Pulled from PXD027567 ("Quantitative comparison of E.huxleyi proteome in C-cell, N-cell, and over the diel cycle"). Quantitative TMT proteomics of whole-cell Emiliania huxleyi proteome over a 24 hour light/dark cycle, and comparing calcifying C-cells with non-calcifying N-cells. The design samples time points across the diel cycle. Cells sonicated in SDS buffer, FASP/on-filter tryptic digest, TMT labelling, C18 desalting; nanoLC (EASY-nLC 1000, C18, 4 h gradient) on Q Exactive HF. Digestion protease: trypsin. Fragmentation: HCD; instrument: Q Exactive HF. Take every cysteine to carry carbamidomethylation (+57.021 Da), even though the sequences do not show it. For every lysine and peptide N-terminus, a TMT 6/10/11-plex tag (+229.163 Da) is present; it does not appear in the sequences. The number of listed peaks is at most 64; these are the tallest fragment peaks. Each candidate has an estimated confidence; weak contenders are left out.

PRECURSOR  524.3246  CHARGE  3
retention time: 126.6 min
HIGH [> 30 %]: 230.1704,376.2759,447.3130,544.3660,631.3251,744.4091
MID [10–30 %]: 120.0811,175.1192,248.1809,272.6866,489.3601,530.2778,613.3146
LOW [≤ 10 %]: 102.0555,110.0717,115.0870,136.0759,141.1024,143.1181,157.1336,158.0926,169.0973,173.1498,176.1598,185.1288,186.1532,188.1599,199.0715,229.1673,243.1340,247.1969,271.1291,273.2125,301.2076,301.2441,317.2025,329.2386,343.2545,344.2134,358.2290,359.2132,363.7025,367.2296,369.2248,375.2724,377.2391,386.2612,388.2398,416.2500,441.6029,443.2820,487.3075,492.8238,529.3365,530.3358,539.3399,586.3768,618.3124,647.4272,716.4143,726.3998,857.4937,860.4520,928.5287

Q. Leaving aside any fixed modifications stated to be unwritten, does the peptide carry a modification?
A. The answer is no.

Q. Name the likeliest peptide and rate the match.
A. QGDTIIAVPAK
ID confidence: confident, 99%

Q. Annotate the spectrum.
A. {"y1": 376.28, "y2": 447.31, "y3": 544.37, "y3(2+)": 272.69, "b1": 358.23, "b3": 530.28, "b4": 631.33, "b5": 744.41, "b6": 857.49, "b7": 928.53, "b4-H2O": 613.31, "b5-H2O": 726.40, "a5": 716.41, "internal PA-CO": 141.10, "internal IA-CO": 157.13, "internal PA": 169.10, "internal IA": 185.13, "tag ion": 230.17}